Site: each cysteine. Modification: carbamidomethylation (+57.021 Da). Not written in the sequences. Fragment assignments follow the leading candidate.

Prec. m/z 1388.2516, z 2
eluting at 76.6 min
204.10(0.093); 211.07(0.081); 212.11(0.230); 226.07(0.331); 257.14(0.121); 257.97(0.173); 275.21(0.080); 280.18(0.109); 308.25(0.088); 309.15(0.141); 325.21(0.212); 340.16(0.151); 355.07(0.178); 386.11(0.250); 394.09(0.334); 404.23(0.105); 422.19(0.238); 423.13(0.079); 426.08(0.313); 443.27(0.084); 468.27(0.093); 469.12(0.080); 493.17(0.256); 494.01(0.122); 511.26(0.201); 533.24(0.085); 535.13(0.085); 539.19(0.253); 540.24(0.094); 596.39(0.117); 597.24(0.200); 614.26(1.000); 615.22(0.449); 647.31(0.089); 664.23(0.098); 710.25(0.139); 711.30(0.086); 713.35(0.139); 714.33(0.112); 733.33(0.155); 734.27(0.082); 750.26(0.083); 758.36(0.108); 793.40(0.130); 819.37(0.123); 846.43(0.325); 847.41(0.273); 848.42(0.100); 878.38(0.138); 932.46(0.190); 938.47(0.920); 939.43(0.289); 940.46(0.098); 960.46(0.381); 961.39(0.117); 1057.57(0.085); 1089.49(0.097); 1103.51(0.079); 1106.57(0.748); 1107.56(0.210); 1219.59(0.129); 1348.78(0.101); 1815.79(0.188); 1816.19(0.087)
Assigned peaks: 275.21 [y2 +QK], 614.26 [y5 +PIE], 713.35 [y6 +V], 938.47 [y8 +PQ], 1106.57 [y10 +PA], 1219.59 [y11 +L], 1348.78 [y12 +E], 1815.79 [y16], 212.11 [b3 +GGP], 309.15 [b4 +P], 422.19 [b5 +L], 647.31 [b7 +PQ], 847.41 [b9 +EA], 960.46 [b10 +I], 1057.57 [b11 +P], 257.14 [y2-18], 386.11 [y3-18], 597.24 [y5-17], 1089.49 [y10-17], 758.36 [b8-18], 819.37 [a9], 932.46 [a10], 404.23 [y3 or b5-18], 423.13 [b5+i], 615.22 [y5+i], 848.42 [b9+i], 939.43 [y8+i], 961.39 [b10+i], 1107.56 [y10+i]
Suggested sequence: GGPPLPQEAIPLQEELPAPQVPIEQK
Estimated confidence: high
Monoisotopic mass: 2774.4854 Da
Precursor error: +1.2 ppm
Bond coverage: 14 of 25
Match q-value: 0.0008
Measured neutral mass: 2774.489 Da

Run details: The sample was digested using trypsin. Note that fragmentation was by HCD. Low-resolution MS/MS; allow 0.5 m/z on fragment masses.